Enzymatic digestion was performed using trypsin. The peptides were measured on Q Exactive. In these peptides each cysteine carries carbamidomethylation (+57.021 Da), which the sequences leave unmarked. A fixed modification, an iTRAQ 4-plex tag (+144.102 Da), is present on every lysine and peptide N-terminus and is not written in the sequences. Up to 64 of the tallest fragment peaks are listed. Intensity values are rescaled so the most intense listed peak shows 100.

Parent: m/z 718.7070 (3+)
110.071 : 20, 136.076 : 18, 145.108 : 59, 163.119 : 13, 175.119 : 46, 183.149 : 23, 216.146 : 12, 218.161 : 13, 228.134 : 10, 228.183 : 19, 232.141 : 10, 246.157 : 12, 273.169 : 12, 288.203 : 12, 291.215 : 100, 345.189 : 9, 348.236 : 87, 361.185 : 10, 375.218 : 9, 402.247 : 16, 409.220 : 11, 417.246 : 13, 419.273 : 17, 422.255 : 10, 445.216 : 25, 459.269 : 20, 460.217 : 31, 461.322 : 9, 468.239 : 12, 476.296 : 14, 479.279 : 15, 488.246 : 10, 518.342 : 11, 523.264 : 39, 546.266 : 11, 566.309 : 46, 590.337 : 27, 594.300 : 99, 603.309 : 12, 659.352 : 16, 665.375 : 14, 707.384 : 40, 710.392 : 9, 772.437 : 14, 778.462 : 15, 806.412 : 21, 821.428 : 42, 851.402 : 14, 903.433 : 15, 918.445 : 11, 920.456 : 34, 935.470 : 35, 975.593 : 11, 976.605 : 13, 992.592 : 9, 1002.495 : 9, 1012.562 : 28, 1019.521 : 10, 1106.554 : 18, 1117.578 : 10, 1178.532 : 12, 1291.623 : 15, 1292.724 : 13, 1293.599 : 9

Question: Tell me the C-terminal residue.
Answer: It is lysine (K).

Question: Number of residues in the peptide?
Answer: Peptide length = 17 residues.

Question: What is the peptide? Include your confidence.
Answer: TYNALNNLSVNSENQGK
Estimated confidence: 0.99

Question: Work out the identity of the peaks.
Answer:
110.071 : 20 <unassigned>, 136.076 : 18 <Imm-Y>, 145.108 : 59 <tag ion>, 163.119 : 13 <unassigned>, 175.119 : 46 <unassigned>, 183.149 : 23 <unassigned>, 216.146 : 12 <unassigned>, 218.161 : 13 <a(1)>, 228.134 : 10 <internal-LN>, 228.183 : 19 <unassigned>, 232.141 : 10 <unassigned>, 246.157 : 12 <b(1)>, 273.169 : 12 <unassigned>, 288.203 : 12 <unassigned>, 291.215 : 100 <y(1)>, 345.189 : 9 <unassigned>, 348.236 : 87 <y(2)>, 361.185 : 10 <unassigned>, 375.218 : 9 <unassigned>, 402.247 : 16 <unassigned>, 409.220 : 11 <b(2)>, 417.246 : 13 <unassigned>, 419.273 : 17 <unassigned>, 422.255 : 10 <unassigned>, 445.216 : 25 <unassigned>, 459.269 : 20 <y(3)-NH3>, 460.217 : 31 <unassigned>, 461.322 : 9 <unassigned>, 468.239 : 12 <unassigned>, 476.296 : 14 <y(3)>, 479.279 : 15 <unassigned>, 488.246 : 10 <unassigned>, 518.342 : 11 <unassigned>, 523.264 : 39 <b(3)>, 546.266 : 11 <unassigned>, 566.309 : 46 <a(4)>, 590.337 : 27 <y(4)>, 594.300 : 99 <b(4)>, 603.309 : 12 <unassigned>, 659.352 : 16 <unassigned>, 665.375 : 14 <unassigned>, 707.384 : 40 <b(5)>, 710.392 : 9 <unassigned>, 772.437 : 14 <unassigned>, 778.462 : 15 <unassigned>, 806.412 : 21 <y(6)>, 821.428 : 42 <b(6)>, 851.402 : 14 <unassigned>, 903.433 : 15 <y(7)-NH3>, 918.445 : 11 <b(7)-NH3>, 920.456 : 34 <y(7)>, 935.470 : 35 <b(7)>, 975.593 : 11 <unassigned>, 976.605 : 13 <unassigned>, 992.592 : 9 <unassigned>, 1002.495 : 9 <y(8)-NH3>, 1012.562 : 28 <unassigned>, 1019.521 : 10 <y(8)>, 1106.554 : 18 <y(9)>, 1117.578 : 10 <b(9)-H2O>, 1178.532 : 12 <unassigned>, 1291.623 : 15 <unassigned>, 1292.724 : 13 <unassigned>, 1293.599 : 9 <unassigned>

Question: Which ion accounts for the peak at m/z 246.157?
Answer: The ion b(1) accounts for m/z 246.157: the first residue (T), charge 1+.